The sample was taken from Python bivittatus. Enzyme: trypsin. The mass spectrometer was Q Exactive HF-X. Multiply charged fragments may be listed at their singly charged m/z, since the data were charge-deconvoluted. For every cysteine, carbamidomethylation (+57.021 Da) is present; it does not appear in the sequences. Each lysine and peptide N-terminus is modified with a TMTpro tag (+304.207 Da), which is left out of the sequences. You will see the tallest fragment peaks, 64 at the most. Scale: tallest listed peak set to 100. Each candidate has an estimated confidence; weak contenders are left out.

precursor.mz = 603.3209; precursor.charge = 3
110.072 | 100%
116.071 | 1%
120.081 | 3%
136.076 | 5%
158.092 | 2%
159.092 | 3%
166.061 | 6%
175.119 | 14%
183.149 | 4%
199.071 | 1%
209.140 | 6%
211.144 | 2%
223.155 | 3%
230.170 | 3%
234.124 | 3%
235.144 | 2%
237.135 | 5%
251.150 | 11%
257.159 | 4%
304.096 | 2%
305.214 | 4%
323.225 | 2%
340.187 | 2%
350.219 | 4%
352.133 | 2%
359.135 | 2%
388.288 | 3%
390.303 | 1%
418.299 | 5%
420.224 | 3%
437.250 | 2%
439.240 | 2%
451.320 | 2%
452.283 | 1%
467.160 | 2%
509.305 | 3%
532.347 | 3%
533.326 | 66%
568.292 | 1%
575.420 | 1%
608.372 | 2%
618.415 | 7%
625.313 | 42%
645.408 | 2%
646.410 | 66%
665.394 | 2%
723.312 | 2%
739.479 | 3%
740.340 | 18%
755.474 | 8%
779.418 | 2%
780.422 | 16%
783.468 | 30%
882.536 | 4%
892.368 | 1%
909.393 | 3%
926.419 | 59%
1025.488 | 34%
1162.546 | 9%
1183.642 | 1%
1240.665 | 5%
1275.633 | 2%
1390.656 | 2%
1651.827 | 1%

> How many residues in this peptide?
12 residues.

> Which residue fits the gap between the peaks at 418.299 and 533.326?
Spacing 115.027 -> aspartate (D), residue mass 115.027.

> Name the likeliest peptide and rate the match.
LDIHVWDGMYVR
Posterior probability: 0.99
Not ruled out: none

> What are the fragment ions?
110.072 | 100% imm H
116.071 | 1% none
120.081 | 3% none
136.076 | 5% imm Y
158.092 | 2% y1-NH3
159.092 | 3% imm W
166.061 | 6% none
175.119 | 14% y1
183.149 | 4% none
199.071 | 1% none
209.140 | 6% int(HV-CO)
211.144 | 2% none
223.155 | 3% int(IH-CO)
230.170 | 3% none
234.124 | 3% none
235.144 | 2% none
237.135 | 5% int(HV)
251.150 | 11% int(IH)
257.159 | 4% y2-NH3
304.096 | 2% int(DGM)
305.214 | 4% cleaved tag
323.225 | 2% none
340.187 | 2% none
350.219 | 4% int(IHV)
352.133 | 2% int(GMY)
359.135 | 2% int(WDG)
388.288 | 3% none
390.303 | 1% a1
418.299 | 5% b1
420.224 | 3% y3-NH3
437.250 | 2% y3
439.240 | 2% none
451.320 | 2% none
452.283 | 1% none
467.160 | 2% int(DGMY)
509.305 | 3% none
532.347 | 3% none
533.326 | 66% b2
568.292 | 1% y4
575.420 | 1% none
608.372 | 2% none
618.415 | 7% a3
625.313 | 42% y5
645.408 | 2% none
646.410 | 66% b3
665.394 | 2% none
723.312 | 2% y6-NH3
739.479 | 3% none
740.340 | 18% y6
755.474 | 8% a4
779.418 | 2% none
780.422 | 16% none
783.468 | 30% b4
882.536 | 4% b5
892.368 | 1% none
909.393 | 3% y7-NH3
926.419 | 59% y7
1025.488 | 34% y8
1162.546 | 9% y9
1183.642 | 1% b7
1240.665 | 5% b8
1275.633 | 2% y10
1390.656 | 2% y11
1651.827 | 1% none

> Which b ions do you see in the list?
b1, b2, b3, b4, b5, b7 and b8.